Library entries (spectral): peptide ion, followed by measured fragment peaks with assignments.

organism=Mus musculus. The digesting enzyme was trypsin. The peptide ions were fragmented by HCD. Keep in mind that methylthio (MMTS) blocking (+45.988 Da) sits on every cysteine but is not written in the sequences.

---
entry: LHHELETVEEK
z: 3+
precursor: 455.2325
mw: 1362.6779
mass_to_charge: [70.066, 72.082, 74.061, 84.045, 84.081, 86.097, 101.108, 102.056, 110.072, 120.081, 129.103, 130.087, 147.113, 173.129, 175.119, 180.102, 191.118, 201.124, 207.448, 215.140, 219.113, 226.155, 243.135, 244.166, 245.133, 246.182, 251.151, 258.145, 259.130, 267.109, 275.126, 276.156, 297.157, 301.674, 303.290, 308.846, 315.672, 368.656, 382.244, 387.188, 388.211, 390.667, 391.250, 405.199, 408.710, 409.233, 410.240, 419.242, 423.199, 423.698, 424.193, 432.703, 445.712, 446.205, 446.293, 449.231, 485.759, 517.254, 538.335, 556.385, 605.315, 630.337, 666.432, 781.496]
I: [49, 43, 12, 21, 95, 97, 18, 43, 44, 25, 100, 22, 43, 9, 18, 10, 26, 10, 51, 12, 8, 26, 12, 46, 8, 13, 12, 18, 9, 10, 10, 19, 9, 21, 15, 8, 14, 11, 22, 21, 15, 15, 35, 8, 13, 11, 12, 13, 8, 15, 10, 26, 12, 10, 44, 7, 8, 18, 16, 11, 13, 8, 11, 18]
ion: [null, "immonium V", "y1^2+", "immonium E-18", "immonium K-17", "immonium L/I", "immonium K", "immonium E", "immonium H", null, "y1-18", "y1-17", "y1", null, null, null, null, null, null, null, null, null, null, null, null, null, "b2", "y2-18", "b4^2+", null, null, "y2", null, null, null, null, "b5^2+", null, null, "y3-18", "b3", null, null, "y3", null, null, null, null, null, null, null, null, null, null, null, "precursor-18^3+", null, "b4", null, null, "y5", "b5", null, null]
Posterior probability: 0.99

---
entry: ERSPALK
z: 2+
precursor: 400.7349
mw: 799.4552
mass_to_charge: [147.065, 147.113, 155.082, 175.119, 178.229, 183.076, 212.619, 214.629, 216.134, 221.624, 226.119, 228.134, 234.145, 235.621, 242.186, 244.129, 257.142, 260.197, 269.124, 271.140, 272.171, 286.151, 297.156, 300.155, 322.187, 331.198, 336.213, 338.146, 356.714, 358.178, 369.207, 373.184, 391.730, 407.719, 409.231, 412.230, 415.218, 418.995, 428.251, 450.783, 456.734, 470.734, 500.751, 513.278, 515.319, 523.260, 524.248, 539.281, 540.290, 541.273, 572.294, 584.351, 608.269, 608.350, 626.279, 626.362, 636.348, 654.356, 668.326, 671.385, 672.368, 686.336, 700.351, 755.322]
I: [3, 47, 11, 7, 3, 4, 7, 5, 2, 10, 8, 5, 6, 4, 2, 2, 3, 12, 6, 3, 6, 6, 2, 5, 3, 15, 8, 3, 2, 6, 5, 5, 10, 4, 5, 2, 4, 100, 19, 2, 5, 5, 3, 26, 2, 4, 2, 2, 4, 80, 10, 2, 4, 3, 4, 51, 3, 52, 2, 5, 6, 4, 2, 3]
ion: [null, "y1", null, null, null, null, null, null, null, null, null, null, null, "b4^2+", "y2-18", null, null, "y2", "b2-17", "b5^2+", null, "b2", null, null, null, null, "y6^2+", null, null, null, null, "b3", "precursor-18^2+", null, null, "int. RSPA", null, null, null, null, null, null, null, "a5", "y5", "b5-18", "b5-17", null, null, "b5", null, null, null, null, null, "a6", "b6-18", "b6", null, null, null, null, null, null]
Posterior probability: 0.99

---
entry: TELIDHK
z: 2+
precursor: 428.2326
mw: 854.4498
mass_to_charge: [70.066, 72.081, 74.061, 84.045, 84.081, 86.097, 101.071, 110.072, 112.087, 120.081, 129.066, 129.102, 130.086, 147.113, 158.092, 175.086, 175.119, 203.103, 207.100, 207.112, 217.097, 231.097, 234.123, 235.119, 237.123, 237.135, 244.165, 245.092, 246.181, 253.166, 262.118, 270.192, 272.171, 284.171, 294.161, 303.285, 303.307, 327.660, 334.187, 336.666, 350.146, 359.028, 360.118, 363.179, 368.703, 372.184, 375.235, 377.145, 383.240, 406.741, 419.748, 420.206, 421.564, 464.189, 480.293, 482.272, 512.280, 520.277, 535.265, 587.315, 595.322, 625.367, 692.334, 709.362]
I: [9, 2, 6, 2, 4, 15, 5, 9, 2, 100, 2, 9, 5, 9, 3, 2, 10, 10, 3, 14, 9, 10, 3, 11, 3, 3, 3, 4, 5, 14, 8, 5, 3, 4, 5, 2, 3, 6, 5, 6, 2, 2, 2, 3, 2, 3, 10, 5, 6, 2, 2, 3, 2, 2, 40, 7, 3, 2, 3, 10, 4, 3, 2, 6]
ion: [null, null, "a1", "immonium E-18", "immonium K-17", "immonium L/I", null, "immonium H", null, null, null, "y1-18", "y1-17", "y1", null, null, null, "a2", null, null, null, "b2", null, null, null, null, null, null, null, null, null, null, null, "y2", null, null, null, null, null, null, null, null, null, null, "y6-18^2+", null, null, null, null, null, null, null, null, null, null, null, "y4", null, null, null, null, "y5", null, null]
Posterior probability: 0.98